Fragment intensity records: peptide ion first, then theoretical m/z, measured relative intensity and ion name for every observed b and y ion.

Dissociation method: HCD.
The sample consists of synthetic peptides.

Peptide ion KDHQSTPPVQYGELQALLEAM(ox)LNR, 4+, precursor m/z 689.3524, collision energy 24
peak(175.12, 60) "y1"
peak(275.14, 20) "y4++"
peak(289.16, 150) "y2"
peak(310.66, 50) "y5++"
peak(349.17, 20) "b6++"
peak(375.18, 40) "y6++"
peak(397.69, 30) "b7++"
peak(402.25, 130) "y3"
peak(431.73, 160) "y7++"
peak(446.22, 50) "b8++"
peak(488.27, 80) "y8++"
peak(489.90, 40) "b13+++"
peak(495.75, 80) "b9++"
peak(523.79, 30) "y9++"
peak(527.59, 70) "b14+++"
peak(549.28, 220) "y4"
peak(559.78, 160) "b10++"
peak(570.28, 200) "b15+++"
peak(587.82, 10) "y10++"
peak(593.96, 420) "b16+++"
peak(620.32, 519) "y5"
peak(631.65, 110) "b17+++"
peak(641.31, 80) "b11++"
peak(669.35, 90) "b18+++"
peak(669.83, 50) "b12++"
peak(697.33, 110) "b6"
peak(712.36, 70) "b19+++"
peak(734.35, 320) "b13++"
peak(736.04, 30) "b20+++"
peak(737.39, 10) "y13++"
peak(749.36, 759) "y6"
peak(785.05, 20) "b21+++"
peak(790.89, 180) "b14++"
peak(818.92, 30) "y14++"
peak(854.92, 360) "b15++"
peak(862.45, 509) "y7"
peak(882.95, 50) "y15++"
peak(890.44, 999) "b16++"
peak(891.43, 509) "b8"
peak(946.98, 579) "b17++"
peak(975.53, 110) "y8"
peak(990.50, 40) "b9"
peak(1003.52, 110) "b18++"
peak(1029.54, 20) "y18++"
peak(1046.57, 80) "y9"
peak(1068.04, 60) "b19++"
peak(1103.56, 20) "b20++"
peak(1118.56, 20) "b10"
peak(1174.62, 10) "y10"
peak(1177.08, 20) "b21++"

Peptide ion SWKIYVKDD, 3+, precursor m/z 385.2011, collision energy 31
peak(134.04, 90) "y1"
peak(249.07, 150) "y2"
peak(274.12, 220) "b2"
peak(377.17, 999) "y3"
peak(402.21, 70) "b3"
peak(440.74, 280) "y7++"
peak(476.24, 529) "y4"
peak(515.30, 210) "b4"
peak(533.78, 80) "y8++"
peak(639.30, 420) "y5"
peak(678.36, 50) "b5"
peak(752.38, 310) "y6"
peak(880.48, 90) "y7"

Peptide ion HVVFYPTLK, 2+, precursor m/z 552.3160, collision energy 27
peak(147.11, 100) "y1"
peak(237.13, 779) "b2"
peak(260.20, 80) "y2"
peak(336.20, 110) "b3"
peak(361.24, 20) "y3"
peak(372.20, 20) "b6++"
peak(422.72, 20) "b7++"
peak(458.30, 230) "y4"
peak(483.27, 50) "b4"
peak(621.36, 90) "y5"
peak(646.33, 130) "b5"
peak(768.43, 180) "y6"
peak(844.44, 60) "b7"
peak(867.50, 999) "y7"
peak(957.52, 50) "b8"
peak(966.57, 260) "y8"

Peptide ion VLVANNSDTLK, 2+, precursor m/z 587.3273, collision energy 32
peak(147.11, 70) "y1"
peak(213.16, 999) "b2"
peak(260.20, 20) "y2"
peak(312.23, 120) "b3"
peak(361.24, 90) "y3"
peak(383.27, 20) "b4"
peak(396.20, 10) "y7++"
peak(431.72, 20) "y8++"
peak(476.27, 40) "y4"
peak(481.25, 60) "y9++"
peak(537.79, 20) "y10++"
peak(563.30, 100) "y5"
peak(677.35, 110) "y6"
peak(791.39, 380) "y7"
peak(862.43, 899) "y8"
peak(961.49, 859) "y9"
peak(1074.58, 70) "y10"

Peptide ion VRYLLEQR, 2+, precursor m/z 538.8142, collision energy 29
peak(175.12, 559) "y1"
peak(256.18, 240) "b2"
peak(303.18, 849) "y2"
peak(419.24, 30) "b3"
peak(432.22, 140) "y3"
peak(489.28, 120) "y7++"
peak(532.32, 200) "b4"
peak(545.30, 270) "y4"
peak(645.41, 330) "b5"
peak(658.39, 240) "y5"
peak(774.45, 969) "b6"
peak(821.45, 999) "y6"
peak(902.51, 320) "b7"

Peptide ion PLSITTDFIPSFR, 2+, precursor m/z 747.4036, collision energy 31
peak(175.12, 60) "y1"
peak(211.14, 440) "b2"
peak(298.18, 639) "b3"
peak(322.19, 10) "y2"
peak(409.22, 30) "y3"
peak(411.26, 130) "b4"
peak(506.27, 799) "y4"
peak(512.31, 80) "b5"
peak(542.28, 10) "y9++"
peak(613.36, 20) "b6"
peak(619.36, 160) "y5"
peak(728.38, 70) "b7"
peak(766.42, 390) "y6"
peak(875.45, 50) "b8"
peak(881.45, 330) "y7"
peak(982.50, 559) "y8"
peak(988.53, 30) "b9"
peak(1083.55, 999) "y9"
peak(1196.63, 250) "y10"
peak(1283.66, 769) "y11"
peak(1396.75, 80) "y12"